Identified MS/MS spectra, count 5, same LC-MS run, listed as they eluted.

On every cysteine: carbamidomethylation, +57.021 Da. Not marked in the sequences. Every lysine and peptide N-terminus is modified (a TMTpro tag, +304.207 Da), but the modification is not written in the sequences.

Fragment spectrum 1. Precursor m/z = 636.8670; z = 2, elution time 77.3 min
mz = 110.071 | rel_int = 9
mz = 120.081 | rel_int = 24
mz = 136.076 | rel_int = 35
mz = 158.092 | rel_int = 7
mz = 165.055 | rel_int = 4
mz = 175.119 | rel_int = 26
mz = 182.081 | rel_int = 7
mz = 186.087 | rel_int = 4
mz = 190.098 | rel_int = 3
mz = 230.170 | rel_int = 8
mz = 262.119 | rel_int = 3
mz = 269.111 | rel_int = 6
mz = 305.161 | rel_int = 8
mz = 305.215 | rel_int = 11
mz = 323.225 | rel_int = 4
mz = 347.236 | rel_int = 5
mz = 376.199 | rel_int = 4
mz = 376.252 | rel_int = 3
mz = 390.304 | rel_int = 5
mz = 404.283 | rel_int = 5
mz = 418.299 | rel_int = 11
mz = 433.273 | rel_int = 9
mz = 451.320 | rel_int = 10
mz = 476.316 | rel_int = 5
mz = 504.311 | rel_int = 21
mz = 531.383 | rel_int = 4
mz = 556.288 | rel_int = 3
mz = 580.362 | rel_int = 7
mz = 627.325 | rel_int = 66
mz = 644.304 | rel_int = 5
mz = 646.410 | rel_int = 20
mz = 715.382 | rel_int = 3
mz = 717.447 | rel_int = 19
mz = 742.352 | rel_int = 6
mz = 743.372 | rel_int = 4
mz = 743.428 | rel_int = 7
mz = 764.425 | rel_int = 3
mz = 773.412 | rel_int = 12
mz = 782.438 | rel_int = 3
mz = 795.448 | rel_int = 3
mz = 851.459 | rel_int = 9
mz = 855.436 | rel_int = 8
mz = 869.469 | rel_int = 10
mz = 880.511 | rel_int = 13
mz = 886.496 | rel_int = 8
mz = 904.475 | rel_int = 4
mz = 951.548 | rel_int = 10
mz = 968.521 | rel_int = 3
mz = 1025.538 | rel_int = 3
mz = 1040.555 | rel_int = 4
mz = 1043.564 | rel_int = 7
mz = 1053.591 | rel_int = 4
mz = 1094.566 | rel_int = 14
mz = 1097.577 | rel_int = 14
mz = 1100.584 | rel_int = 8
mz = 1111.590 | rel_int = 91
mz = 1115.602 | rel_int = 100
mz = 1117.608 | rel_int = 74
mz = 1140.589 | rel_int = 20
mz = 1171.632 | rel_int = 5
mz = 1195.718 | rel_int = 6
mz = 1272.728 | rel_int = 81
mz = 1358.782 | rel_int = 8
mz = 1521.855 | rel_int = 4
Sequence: LIDAYAFR (very high, 99%)
Modified residues: only the fixed ones; Molecular formula: C54[13C]7H94N12[15N]2O15; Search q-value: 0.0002; Measured neutral mass: 1271.719 Da; Residues the ladder does not order: none
Annotation: 175.12 is y1 +R | 556.29 is y4 +YAF | 627.33 is y5 +A | 742.35 is y6 +D | 855.44 is y7 +I | 418.30 is b1 +L | 531.38 is b2 +I | 646.41 is b3 +D | 717.45 is b4 +A | 880.51 is b5 +Y | 951.55 is b6 +A | 158.09 is y1-NH3 | 305.16 is y2-NH3 | 376.20 is y3-NH3 | 390.30 is a1 | 1272.73 is parent | 120.08 is imm. F | 136.08 is imm. Y | 305.22 is whole tag

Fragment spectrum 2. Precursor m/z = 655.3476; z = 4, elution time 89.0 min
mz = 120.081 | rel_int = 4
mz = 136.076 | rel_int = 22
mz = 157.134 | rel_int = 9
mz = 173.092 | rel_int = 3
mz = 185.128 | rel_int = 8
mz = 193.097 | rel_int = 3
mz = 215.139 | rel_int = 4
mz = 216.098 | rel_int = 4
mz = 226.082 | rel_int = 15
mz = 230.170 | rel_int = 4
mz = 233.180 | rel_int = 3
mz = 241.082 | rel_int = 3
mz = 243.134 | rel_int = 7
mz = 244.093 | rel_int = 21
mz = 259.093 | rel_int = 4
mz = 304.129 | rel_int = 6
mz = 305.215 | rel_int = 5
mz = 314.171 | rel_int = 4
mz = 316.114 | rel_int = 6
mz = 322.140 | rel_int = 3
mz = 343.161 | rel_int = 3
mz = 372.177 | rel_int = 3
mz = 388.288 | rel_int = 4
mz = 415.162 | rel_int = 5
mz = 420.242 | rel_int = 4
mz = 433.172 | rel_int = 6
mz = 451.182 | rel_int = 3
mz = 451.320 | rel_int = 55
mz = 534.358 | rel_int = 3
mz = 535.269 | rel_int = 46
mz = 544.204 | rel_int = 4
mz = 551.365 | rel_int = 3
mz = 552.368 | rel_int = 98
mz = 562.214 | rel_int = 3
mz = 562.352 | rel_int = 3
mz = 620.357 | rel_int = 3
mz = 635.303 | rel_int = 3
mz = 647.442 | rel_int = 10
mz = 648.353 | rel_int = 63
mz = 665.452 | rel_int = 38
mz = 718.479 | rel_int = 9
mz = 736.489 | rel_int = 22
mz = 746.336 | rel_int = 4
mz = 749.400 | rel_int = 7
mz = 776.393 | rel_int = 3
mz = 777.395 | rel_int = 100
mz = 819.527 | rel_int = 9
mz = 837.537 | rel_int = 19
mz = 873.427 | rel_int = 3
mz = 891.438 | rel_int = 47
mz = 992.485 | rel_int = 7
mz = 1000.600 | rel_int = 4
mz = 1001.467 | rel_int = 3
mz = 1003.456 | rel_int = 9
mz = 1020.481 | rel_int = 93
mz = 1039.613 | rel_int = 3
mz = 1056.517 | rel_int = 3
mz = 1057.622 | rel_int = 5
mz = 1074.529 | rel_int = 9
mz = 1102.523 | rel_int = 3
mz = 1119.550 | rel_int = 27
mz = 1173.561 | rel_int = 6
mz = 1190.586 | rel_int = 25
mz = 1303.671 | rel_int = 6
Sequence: DDLENEVALEEGYTALTK (very high, 99%)
Modified residues: only the fixed ones; Molecular formula: C102[13C]14H186N22[15N]4O41; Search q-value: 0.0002; Measured neutral mass: 2617.361 Da; Residues the ladder does not order: none
Annotation: 451.32 is y1 +K | 552.37 is y2 +T | 665.45 is y3 +L | 736.49 is y4 +A | 837.54 is y5 +T | 1000.60 is y6 +Y | 1057.62 is y7 +G | 420.24 is b1 +D | 535.27 is b2 +D | 648.35 is b3 +L | 777.40 is b4 +E | 891.44 is b5 +N | 1020.48 is b6 +E | 1119.55 is b7 +V | 1190.59 is b8 +A | 1303.67 is b9 +L | 534.36 is y2-H2O | 647.44 is y3-H2O | 718.48 is y4-H2O | 819.53 is y5-H2O | 1039.61 is y7-H2O | 873.43 is b5-H2O | 1003.46 is b6-NH3 | 1102.52 is b7-NH3 | 1173.56 is b8-NH3 | 620.36 is a3 | 749.40 is a4 | 992.49 is a6 | 157.13 is internal AL-CO | 173.09 is internal TA | 185.13 is internal AL | 215.14 is internal LT | 216.10 is internal EN-CO | 226.08 is internal EN-H2O | 241.08 is internal EE-H2O | 243.13 is internal LE | 244.09 is internal EN | 259.09 is internal EE | 304.13 is internal GYT-H2O | 314.17 is internal ALE | 316.11 is internal EEG | 322.14 is internal GYT | 343.16 is internal NEV | 372.18 is internal LEE | 451.18 is internal EGYT | 136.08 is imm. Y | 305.22 is whole tag

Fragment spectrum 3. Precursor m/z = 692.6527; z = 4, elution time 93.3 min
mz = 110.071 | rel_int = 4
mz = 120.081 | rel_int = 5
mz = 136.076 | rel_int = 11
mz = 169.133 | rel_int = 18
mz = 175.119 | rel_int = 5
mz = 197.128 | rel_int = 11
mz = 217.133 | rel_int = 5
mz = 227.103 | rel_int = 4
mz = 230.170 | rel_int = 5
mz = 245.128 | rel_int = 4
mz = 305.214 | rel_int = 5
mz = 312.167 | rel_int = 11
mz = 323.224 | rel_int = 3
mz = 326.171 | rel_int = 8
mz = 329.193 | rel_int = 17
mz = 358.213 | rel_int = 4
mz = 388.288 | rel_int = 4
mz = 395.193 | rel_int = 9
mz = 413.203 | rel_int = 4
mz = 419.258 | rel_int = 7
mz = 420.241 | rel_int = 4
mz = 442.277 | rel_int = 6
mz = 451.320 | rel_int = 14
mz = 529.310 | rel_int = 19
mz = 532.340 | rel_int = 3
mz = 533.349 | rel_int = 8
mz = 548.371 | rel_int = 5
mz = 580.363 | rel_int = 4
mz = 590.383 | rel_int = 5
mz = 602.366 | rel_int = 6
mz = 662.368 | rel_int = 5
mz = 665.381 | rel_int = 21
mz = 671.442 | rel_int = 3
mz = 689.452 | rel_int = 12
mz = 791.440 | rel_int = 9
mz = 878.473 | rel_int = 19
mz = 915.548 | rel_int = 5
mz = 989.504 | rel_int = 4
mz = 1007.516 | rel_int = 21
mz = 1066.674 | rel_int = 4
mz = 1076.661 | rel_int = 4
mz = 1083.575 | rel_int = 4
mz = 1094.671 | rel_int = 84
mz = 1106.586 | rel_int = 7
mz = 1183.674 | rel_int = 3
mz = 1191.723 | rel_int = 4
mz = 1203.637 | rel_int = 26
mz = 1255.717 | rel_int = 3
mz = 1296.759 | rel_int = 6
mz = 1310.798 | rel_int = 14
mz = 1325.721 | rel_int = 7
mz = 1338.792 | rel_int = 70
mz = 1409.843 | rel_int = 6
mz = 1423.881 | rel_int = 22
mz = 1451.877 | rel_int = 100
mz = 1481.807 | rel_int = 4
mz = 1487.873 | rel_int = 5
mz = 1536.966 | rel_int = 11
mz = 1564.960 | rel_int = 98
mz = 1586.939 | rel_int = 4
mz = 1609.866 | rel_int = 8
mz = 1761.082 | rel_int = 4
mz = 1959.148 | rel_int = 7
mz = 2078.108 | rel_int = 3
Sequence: DLEKPFLLPVESVYSIPGR (very high, 99%)
Modified residues: only the fixed ones; Molecular formula: C117[13C]14H209N25[15N]4O35; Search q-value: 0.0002; Measured neutral mass: 2766.582 Da; Residues the ladder does not order: L2-E3, V13-Y14, P17-G18
Annotation: 175.12 is y1 +R | 329.19 is y3 +PG | 442.28 is y4 +I | 529.31 is y5 +S | 791.44 is y7 +VY | 878.47 is y8 +S | 1007.52 is y9 +E | 1106.59 is y10 +V | 1203.64 is y11 +P | 420.24 is b1 +D | 662.37 is b3 +LE | 1094.67 is b4 +K | 1191.72 is b5 +P | 1338.79 is b6 +F | 1451.88 is b7 +L | 1564.96 is b8 +L | 1761.08 is b10 +PV | 312.17 is y3-NH3 | 989.50 is y9-H2O | 1076.66 is b4-H2O | 1959.15 is b12-H2O | 1066.67 is a4 | 1310.80 is a6 | 1423.88 is a7 | 1536.97 is a8 | 169.13 is internal PV-CO | 197.13 is internal PV | 217.13 is internal PF-CO | 245.13 is internal PF | 326.17 is internal PVE | 358.21 is internal PFL | 413.20 is internal PVES | 120.08 is imm. F | 136.08 is imm. Y | 305.21 is whole tag

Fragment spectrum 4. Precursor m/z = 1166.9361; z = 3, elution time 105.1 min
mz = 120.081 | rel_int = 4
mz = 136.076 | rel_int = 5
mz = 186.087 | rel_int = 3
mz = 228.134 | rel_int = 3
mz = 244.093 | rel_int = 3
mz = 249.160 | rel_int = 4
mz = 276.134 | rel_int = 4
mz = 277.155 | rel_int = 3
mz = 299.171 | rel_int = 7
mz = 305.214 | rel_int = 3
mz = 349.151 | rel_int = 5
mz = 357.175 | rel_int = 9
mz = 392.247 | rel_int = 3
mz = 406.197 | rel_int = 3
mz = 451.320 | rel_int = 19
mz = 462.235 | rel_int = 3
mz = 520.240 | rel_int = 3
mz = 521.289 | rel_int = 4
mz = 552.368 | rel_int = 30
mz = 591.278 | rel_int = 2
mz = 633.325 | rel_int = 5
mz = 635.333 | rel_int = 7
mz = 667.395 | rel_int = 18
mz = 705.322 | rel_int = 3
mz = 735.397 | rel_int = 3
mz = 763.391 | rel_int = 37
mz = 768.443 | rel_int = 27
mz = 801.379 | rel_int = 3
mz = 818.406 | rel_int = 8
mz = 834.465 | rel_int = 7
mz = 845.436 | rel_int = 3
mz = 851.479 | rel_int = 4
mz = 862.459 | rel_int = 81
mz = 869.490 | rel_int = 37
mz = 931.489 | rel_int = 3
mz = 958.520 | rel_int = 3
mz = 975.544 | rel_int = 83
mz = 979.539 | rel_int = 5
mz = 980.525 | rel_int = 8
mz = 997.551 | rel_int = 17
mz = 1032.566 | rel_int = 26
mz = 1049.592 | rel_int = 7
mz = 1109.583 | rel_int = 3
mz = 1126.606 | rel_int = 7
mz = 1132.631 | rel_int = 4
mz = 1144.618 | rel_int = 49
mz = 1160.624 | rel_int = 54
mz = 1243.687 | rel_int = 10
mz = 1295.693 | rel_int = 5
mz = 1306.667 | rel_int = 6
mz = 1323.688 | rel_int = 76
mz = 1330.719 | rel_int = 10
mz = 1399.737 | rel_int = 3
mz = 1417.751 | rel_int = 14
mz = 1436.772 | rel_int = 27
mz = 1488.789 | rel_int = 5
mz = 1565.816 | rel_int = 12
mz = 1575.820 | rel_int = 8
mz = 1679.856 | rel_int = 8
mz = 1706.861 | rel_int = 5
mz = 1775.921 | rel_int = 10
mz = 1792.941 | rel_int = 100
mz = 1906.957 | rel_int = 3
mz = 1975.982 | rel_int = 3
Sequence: SENQVLGQYIENLMSASSVFQTTDTK (very high, 99%)
Modified residues: only the fixed ones; Molecular formula: C139[13C]14H246N34[15N]4O52S; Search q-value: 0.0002; Measured neutral mass: 3497.786 Da; Residues the ladder does not order: none
Annotation: 451.32 is y1 +K | 552.37 is y2 +T | 667.40 is y3 +D | 768.44 is y4 +T | 869.49 is y5 +T | 997.55 is y6 +Q | 1144.62 is y7 +F | 1243.69 is y8 +V | 1330.72 is y9 +S | 1417.75 is y10 +S | 1488.79 is y11 +A | 1575.82 is y12 +S | 1706.86 is y13 +M | 392.25 is b1 +S | 521.29 is b2 +E | 635.33 is b3 +N | 763.39 is b4 +Q | 862.46 is b5 +V | 975.54 is b6 +L | 1032.57 is b7 +G | 1160.62 is b8 +Q | 1323.69 is b9 +Y | 1436.77 is b10 +I | 1565.82 is b11 +E | 1679.86 is b12 +N | 1792.94 is b13 +L | 851.48 is y5-H2O | 979.54 is y6-H2O | 980.53 is y6-NH3 | 1126.61 is y7-H2O | 1399.74 is y10-H2O | 845.44 is b5-NH3 | 958.52 is b6-NH3 | 1306.67 is b9-NH3 | 1775.92 is b13-NH3 | 1906.96 is b14-NH3 | 735.40 is a4 | 834.47 is a5 | 1132.63 is a8 | 1295.69 is a9 | 186.09 is internal GQ | 228.13 is internal QV | 244.09 is internal EN | 249.16 is internal YI-CO | 276.13 is internal FQ | 277.16 is internal YI | 299.17 is internal LGQ | 349.15 is internal GQY | 357.18 is internal IEN | 406.20 is internal YIE | 462.24 is internal LGQY | 520.24 is internal YIEN | 120.08 is imm. F | 136.08 is imm. Y | 305.21 is whole tag

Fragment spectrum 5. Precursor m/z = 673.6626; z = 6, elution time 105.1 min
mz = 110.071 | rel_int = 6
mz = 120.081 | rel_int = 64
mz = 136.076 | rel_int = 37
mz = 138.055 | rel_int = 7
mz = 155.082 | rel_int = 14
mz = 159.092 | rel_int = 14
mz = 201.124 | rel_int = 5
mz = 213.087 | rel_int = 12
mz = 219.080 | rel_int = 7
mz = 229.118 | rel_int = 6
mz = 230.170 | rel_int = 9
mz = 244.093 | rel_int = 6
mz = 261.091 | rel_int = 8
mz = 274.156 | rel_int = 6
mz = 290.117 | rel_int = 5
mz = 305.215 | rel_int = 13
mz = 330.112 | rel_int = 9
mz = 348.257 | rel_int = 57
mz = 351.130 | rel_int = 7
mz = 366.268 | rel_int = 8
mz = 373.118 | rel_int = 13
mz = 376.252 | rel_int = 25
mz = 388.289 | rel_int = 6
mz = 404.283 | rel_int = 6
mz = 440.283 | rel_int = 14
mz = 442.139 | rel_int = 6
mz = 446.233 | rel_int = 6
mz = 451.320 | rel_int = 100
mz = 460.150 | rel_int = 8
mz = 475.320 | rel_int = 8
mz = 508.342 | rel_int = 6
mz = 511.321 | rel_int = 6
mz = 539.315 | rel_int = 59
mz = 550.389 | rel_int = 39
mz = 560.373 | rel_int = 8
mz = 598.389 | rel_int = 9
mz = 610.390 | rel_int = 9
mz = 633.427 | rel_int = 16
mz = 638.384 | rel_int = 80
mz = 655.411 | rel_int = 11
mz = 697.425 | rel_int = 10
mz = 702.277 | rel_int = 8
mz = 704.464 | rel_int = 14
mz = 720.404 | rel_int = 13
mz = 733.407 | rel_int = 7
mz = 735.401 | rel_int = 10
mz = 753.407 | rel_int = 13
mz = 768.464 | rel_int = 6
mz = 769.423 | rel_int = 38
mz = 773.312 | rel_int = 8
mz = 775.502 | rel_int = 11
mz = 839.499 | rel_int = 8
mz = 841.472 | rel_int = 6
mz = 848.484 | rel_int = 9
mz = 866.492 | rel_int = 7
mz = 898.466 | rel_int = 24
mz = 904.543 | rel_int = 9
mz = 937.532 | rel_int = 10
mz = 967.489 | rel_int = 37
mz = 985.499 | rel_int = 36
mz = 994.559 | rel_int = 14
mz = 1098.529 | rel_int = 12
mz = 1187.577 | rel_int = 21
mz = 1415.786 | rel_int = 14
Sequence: AYVMESMAYLTSGMLDQPGFPDCSIEAAM(ox)VK (high, 90%)
Modified residues: oxidation on M29; Molecular formula: C164[13C]14H280N36[15N]4O55S5; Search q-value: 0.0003; Measured neutral mass: 4035.932 Da; Residues the ladder does not order: M7-A8, Y9-E26
Annotation: 451.32 is y1 +K | 550.39 is y2 +V | 697.43 is y3 +M(ox) | 768.46 is y4 +A | 839.50 is y5 +A | 376.25 is b1 +A | 539.32 is b2 +Y | 638.38 is b3 +V | 769.42 is b4 +M | 898.47 is b5 +E | 985.50 is b6 +S | 1187.58 is b8 +MA | 633.43 is y3-CH4SO | 704.46 is y4-CH4SO | 775.50 is y5-CH4SO | 904.54 is y6-CH4SO | 967.49 is b6-H2O | 1098.53 is b7-H2O | 348.26 is a1 | 511.32 is a2 | 610.39 is a3 | 155.08 is internal PG | 201.12 is internal SI | 213.09 is internal PD | 219.08 is internal SM | 229.12 is internal LD | 244.09 is internal DQ | 261.09 is internal ME | 290.12 is internal SMA | 373.12 is internal PDC | 460.15 is internal PDCS | 702.28 is internal PDCSIE | 120.08 is imm. F | 136.08 is imm. Y | 305.22 is whole tag

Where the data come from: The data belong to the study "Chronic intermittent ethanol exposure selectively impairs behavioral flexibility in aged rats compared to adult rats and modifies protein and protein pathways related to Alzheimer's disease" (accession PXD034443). Organism(s): Rattus norvegicus. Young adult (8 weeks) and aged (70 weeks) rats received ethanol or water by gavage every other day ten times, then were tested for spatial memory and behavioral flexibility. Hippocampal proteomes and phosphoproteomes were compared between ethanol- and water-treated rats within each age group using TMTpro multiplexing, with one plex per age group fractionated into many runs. The sample: material: hippocampus; time: young adult (8 weeks old at start); tmt mix: ethanol gavage and water gavage rats; fraction: 11. The peptides result from digestion with trypsin. The mass spectrometer used for acquisition was Q Exactive HF.